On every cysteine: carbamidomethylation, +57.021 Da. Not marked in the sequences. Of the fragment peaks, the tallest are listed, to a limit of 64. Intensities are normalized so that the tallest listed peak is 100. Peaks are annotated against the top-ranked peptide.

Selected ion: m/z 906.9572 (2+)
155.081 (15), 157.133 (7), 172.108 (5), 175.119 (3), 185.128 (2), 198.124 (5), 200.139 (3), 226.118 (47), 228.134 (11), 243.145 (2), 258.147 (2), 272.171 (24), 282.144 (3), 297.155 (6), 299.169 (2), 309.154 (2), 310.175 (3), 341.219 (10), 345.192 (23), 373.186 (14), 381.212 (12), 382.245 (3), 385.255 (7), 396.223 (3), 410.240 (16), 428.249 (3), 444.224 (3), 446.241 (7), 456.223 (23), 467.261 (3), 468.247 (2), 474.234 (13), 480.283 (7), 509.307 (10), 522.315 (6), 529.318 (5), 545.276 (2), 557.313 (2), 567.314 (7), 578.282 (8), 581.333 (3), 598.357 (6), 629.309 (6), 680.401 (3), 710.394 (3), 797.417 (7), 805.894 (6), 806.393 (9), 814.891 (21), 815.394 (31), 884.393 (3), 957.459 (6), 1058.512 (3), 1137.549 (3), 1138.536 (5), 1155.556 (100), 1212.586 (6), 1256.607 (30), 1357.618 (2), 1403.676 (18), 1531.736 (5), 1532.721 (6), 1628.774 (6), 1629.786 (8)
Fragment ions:
- 175.119: y1
- 272.171: y2
- 385.255: y3
- 522.315: y4
- 710.394: y6
- 797.417: y7
- 957.459: y8
- 1058.512: y9
- 1155.556: y10
- 578.282: y10^2
- 1256.607: y11
- 1403.676: y12
- 1531.736: y14
- 1628.774: y15
- 814.891: y15^2
- 185.128: b2
- 410.240: b5
- 557.313: b6
- 1137.549: y10-H2O
- 1138.536: y10-NH3
- 805.894: y15-H2O^2
- 157.133: a2
- 382.245: a5
- 155.081: int. PG
- 226.118: int. PGA
- 373.186: int. PGAF
- 474.234: int. PGAFT
- 806.393: y15-H2O^2 13C
- 815.394: y15^2 13C
- 1629.786: y15 13C
Rank 1: ALPGAFTPTCSSTHLPR
How sure: very strong, 99%
Modified residues: only the fixed ones
Chemical formula: C79H125N23O24S
Monoisotopic mass: 1811.8989 Da
Error: +0.5 ppm
Share of listed intensity explained: 69%
Cleavages seen: 13 of 16
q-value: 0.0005
Neutral mass: 1811.900 Da
Peptide ends: one end was not made by the enzyme
Order taken from the database: A1-L2, G4-A5, S12-T13

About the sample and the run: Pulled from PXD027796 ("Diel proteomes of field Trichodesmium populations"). Hand-picked colonies rinsed in filtered seawater, collected on 0.2 µm filters and flash frozen; SDS protein extraction, tube-gel trypsin digestion; 4 h C18 nanoLC gradient on a Q Exactive HF, MS1 m/z 380-1280, data-dependent acquisition. Sample conditions: organism: Trichodesmium; material: colonies of mixed morphology; setting: open ocean surface, subtropical Atlantic; extract: SDS protein extract, tryptic digest. Proteolytic enzyme: trypsin. Instrument for these spectra: Q Exactive HF.